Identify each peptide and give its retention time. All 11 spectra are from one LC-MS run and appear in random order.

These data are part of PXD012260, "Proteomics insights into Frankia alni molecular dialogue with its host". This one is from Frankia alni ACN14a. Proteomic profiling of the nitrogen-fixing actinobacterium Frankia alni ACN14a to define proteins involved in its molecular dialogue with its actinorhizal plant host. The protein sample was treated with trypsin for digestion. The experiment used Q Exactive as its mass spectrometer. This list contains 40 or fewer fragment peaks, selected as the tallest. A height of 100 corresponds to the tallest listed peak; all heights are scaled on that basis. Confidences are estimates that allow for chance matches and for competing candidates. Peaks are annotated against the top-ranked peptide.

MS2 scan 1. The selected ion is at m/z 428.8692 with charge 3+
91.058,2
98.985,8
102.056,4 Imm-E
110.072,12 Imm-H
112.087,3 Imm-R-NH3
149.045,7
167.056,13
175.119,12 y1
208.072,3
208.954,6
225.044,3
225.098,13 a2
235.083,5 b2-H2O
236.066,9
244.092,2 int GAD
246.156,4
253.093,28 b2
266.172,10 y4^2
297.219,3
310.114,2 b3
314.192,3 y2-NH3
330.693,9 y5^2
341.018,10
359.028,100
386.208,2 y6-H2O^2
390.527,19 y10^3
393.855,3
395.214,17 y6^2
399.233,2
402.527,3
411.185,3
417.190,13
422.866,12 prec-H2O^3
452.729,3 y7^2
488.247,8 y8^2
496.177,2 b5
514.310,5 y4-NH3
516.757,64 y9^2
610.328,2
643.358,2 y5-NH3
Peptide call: DHGADEESIRR - 99%
RT (min): 9.3

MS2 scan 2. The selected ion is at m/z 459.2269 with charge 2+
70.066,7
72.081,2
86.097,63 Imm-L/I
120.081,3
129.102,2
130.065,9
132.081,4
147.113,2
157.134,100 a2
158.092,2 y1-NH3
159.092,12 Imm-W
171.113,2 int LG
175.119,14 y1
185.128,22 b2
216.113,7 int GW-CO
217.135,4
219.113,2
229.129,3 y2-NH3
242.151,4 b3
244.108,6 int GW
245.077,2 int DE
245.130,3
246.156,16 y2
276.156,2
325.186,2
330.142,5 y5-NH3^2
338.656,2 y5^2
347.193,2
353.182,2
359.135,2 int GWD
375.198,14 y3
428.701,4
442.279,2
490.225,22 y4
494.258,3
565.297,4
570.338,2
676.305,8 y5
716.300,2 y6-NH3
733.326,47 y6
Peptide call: ALGWDEAR - 99%
RT (min): 33.7

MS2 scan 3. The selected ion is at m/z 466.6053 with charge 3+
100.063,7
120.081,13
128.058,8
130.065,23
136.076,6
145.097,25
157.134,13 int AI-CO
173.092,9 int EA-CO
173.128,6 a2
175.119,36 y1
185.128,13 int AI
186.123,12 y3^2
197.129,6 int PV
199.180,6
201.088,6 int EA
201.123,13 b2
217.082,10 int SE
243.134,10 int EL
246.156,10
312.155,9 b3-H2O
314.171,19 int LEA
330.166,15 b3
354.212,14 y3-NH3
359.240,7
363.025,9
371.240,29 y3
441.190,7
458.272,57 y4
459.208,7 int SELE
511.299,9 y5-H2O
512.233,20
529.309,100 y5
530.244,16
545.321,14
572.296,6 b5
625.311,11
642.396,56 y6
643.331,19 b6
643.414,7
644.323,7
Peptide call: ISELEAILASPVR - 99%
RT (min): 56.0

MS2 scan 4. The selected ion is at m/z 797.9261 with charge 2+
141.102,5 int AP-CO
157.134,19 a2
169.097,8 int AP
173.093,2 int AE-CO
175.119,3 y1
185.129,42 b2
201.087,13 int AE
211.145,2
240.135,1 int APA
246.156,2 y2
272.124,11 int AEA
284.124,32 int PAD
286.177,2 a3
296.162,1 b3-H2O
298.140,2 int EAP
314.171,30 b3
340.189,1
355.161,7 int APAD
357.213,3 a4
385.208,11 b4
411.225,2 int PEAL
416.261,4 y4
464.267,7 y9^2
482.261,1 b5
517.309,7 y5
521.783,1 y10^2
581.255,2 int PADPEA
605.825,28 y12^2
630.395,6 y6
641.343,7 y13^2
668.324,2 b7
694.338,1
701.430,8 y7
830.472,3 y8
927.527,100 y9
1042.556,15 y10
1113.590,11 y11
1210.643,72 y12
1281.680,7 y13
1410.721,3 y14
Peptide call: LAEAPADPEALTGLAR - 99%
RT (min): 49.2

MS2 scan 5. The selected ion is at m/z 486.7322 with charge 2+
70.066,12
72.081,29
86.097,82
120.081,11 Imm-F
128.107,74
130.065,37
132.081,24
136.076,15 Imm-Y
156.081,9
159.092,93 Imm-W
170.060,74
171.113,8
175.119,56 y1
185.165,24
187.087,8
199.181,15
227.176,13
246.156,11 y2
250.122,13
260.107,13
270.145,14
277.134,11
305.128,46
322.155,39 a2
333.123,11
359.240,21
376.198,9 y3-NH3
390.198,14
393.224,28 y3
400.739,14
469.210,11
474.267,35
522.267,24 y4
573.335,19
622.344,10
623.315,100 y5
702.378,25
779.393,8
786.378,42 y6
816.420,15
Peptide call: WYTEFAR - 99%
RT (min): 40.4

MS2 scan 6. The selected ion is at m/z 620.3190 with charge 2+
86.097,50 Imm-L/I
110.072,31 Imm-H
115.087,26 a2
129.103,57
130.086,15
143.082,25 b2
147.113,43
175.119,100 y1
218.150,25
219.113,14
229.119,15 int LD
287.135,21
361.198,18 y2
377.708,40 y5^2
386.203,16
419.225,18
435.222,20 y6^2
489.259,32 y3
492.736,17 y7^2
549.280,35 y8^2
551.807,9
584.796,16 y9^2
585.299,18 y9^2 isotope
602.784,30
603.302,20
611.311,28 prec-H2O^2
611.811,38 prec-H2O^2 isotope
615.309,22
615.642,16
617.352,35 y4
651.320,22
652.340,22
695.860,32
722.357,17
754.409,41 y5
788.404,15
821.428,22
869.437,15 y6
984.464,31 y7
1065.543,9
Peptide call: AALDDHKQWR - 90%
Another precursor seems to contribute: HRIEDAVSNAK/2 at m/z 620.32, with y1 147.113, y2 218.150, y4 419.225, b5 651.320, b6 722.357, b7 821.428
RT (min): 16.1

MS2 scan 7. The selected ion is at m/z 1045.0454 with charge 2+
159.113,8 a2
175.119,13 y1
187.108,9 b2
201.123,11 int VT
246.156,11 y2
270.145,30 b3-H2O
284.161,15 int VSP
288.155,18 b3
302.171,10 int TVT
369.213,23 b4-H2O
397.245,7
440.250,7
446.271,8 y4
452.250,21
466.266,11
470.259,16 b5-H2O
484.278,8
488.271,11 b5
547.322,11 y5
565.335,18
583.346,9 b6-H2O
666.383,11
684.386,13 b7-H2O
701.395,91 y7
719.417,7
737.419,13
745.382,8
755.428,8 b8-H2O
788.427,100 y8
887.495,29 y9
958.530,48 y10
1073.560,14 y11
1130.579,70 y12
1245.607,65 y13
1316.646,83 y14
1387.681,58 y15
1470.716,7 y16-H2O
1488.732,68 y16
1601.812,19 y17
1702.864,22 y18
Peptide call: SVTVTLTAADGDAVSPGTTVAR - 99%
RT (min): 44.4

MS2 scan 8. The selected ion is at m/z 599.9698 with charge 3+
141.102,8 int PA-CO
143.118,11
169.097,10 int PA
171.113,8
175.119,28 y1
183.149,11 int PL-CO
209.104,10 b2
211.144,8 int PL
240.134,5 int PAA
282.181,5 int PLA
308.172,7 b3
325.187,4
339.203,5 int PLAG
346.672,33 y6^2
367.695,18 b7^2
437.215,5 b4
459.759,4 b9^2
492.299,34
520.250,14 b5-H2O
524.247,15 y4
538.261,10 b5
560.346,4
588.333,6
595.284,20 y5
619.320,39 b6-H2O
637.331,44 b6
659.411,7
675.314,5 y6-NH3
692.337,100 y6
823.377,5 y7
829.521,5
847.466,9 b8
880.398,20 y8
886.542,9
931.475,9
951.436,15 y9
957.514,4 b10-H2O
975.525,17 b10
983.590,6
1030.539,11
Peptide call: AHVETVPLAGMPAAYDR - 99%
RT (min): 41.1

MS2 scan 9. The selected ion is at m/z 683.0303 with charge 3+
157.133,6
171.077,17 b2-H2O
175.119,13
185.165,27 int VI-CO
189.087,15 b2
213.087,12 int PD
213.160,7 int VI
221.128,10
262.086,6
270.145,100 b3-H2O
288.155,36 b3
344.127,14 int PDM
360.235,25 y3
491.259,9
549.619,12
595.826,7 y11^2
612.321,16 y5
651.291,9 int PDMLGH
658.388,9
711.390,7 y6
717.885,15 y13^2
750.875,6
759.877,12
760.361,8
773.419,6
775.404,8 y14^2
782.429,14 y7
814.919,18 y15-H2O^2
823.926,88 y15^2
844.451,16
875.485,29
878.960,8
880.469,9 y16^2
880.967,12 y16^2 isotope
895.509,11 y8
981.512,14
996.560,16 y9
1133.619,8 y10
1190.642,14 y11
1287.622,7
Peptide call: STVIPDMLGHTIAVHDGRK - 99%
RT (min): 38.8

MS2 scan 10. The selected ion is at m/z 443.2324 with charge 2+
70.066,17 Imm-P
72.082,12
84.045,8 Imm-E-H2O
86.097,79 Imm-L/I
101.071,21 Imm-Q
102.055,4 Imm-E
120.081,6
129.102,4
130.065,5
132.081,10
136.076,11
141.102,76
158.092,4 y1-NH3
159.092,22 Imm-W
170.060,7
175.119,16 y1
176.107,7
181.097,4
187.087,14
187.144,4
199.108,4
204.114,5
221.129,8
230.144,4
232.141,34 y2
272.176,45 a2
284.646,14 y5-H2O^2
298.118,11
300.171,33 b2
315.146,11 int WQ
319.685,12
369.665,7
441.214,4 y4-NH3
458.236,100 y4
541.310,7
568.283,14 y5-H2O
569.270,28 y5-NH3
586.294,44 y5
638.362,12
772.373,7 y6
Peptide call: IWQPEGR - 99%
RT (min): 26.8

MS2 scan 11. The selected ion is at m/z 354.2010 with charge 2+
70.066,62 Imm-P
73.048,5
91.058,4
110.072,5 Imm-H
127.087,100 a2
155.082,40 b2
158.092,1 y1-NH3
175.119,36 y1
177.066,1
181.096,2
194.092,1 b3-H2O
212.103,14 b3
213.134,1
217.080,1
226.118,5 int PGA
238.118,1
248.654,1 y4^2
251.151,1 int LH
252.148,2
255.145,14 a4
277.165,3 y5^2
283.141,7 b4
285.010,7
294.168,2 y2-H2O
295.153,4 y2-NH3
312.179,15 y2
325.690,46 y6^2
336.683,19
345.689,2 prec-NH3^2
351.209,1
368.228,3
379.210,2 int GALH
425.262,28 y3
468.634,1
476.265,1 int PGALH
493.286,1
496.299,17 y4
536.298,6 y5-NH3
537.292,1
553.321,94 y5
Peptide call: GPGALHR - 99%
RT (min): 7.9